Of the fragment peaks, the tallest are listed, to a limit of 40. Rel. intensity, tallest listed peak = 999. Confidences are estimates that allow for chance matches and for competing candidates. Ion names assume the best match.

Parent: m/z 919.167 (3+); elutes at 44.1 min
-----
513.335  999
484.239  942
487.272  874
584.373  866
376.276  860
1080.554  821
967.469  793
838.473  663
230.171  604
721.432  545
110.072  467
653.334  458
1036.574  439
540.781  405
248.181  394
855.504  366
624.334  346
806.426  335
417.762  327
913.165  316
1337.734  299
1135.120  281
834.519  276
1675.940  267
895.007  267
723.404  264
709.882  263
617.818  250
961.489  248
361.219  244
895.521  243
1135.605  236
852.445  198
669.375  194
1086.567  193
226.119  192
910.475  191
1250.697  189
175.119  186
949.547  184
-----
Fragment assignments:
110.072	immonium H
226.119	int(PGA)
230.171	intact tag
361.219	y4^2
376.276	y1
417.762	y5^2
484.239	b7^2
487.272	b3
513.335	y2
540.781	b8^2
584.373	y3
617.818	b10^2
624.334	b4
653.334	b11^2
669.375	y10^2
709.882	b12^2
721.432	y4
723.404	b5
834.519	y5
838.473	y14^2
852.445	b6
895.007	y15^2
913.165	p-H2O^3
949.547	y6
961.489	b17^2
967.469	b7
1036.574	y7
1080.554	b8
1086.567	b19^2
1135.120	y19^2
1250.697	y9
1337.734	y10
1675.940	y14
Leading candidate: (+229.16)-AADHVEDLPGALSTLSDLHAHK(+229.16)
Confidence: almost certain, 99%
Calculated monoisotopic mass: 2754.4706 Da

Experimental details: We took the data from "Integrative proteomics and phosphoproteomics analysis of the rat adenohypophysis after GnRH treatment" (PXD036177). Sample source (organism): Rattus norvegicus. Recorded for this sample: material: adenohypophysis; multiplexed conditions: negative control and GnRH (gonadorelin) treated. The enzyme used for digestion was trypsin. Instrument and fragmentation method: Q Exactive HF, HCD.